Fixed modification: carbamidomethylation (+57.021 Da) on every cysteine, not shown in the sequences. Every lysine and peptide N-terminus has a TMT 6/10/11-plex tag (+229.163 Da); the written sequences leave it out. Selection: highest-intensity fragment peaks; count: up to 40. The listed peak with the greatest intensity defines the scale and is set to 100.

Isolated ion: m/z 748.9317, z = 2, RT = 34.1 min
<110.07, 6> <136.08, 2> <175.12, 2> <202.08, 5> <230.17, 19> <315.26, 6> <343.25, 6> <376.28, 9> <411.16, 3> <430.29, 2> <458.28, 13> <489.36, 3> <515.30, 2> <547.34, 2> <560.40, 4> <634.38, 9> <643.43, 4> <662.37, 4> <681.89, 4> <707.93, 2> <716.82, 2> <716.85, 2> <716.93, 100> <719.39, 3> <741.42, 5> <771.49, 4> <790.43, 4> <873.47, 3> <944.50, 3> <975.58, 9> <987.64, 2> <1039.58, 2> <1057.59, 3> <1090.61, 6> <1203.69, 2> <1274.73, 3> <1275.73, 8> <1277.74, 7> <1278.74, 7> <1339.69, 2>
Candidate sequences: {"IDGFGAM[Oxidation]ALK": "90%", "IDGFGSMALK": "10%"}
The fragments do not clearly separate these candidates.
Modified residues: oxidation on M7; Formula: C62[13C]8H115N13[15N]2O18S; Theoretical neutral mass: 1495.8474 Da; Precursor error: +0.9 ppm; Bond coverage: 9 of 9; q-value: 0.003; Neutral mass: 1495.849 Da
Peak assignments, assuming the first: [(230.17, "intact tag"), (315.26, "a1+"), (343.25, "b1+"), (376.28, "y1+"), (430.29, "a2+"), (458.28, "b2+"), (489.36, "y2+"), (515.30, "b3+"), (560.40, "y3+"), (634.38, "a4+"), (643.43, "y4-CH4SO+"), (662.37, "b4+"), (716.93, "parent-CH4SO++"), (719.39, "b5+"), (771.49, "y6-CH4SO+"), (790.43, "b6+"), (873.47, "b7-CH4SO+"), (944.50, "b8-CH4SO+"), (975.58, "y8-CH4SO+"), (1039.58, "y8+"), (1057.59, "b9-CH4SO+"), (1090.61, "y9-CH4SO+")]

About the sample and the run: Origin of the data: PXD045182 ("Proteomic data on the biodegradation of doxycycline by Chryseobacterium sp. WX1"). The sample was sourced from Chryseobacterium sp. P567. Digestion protease: trypsin. Fragmentation by HCD; spectra measured on Orbitrap Exploris 480.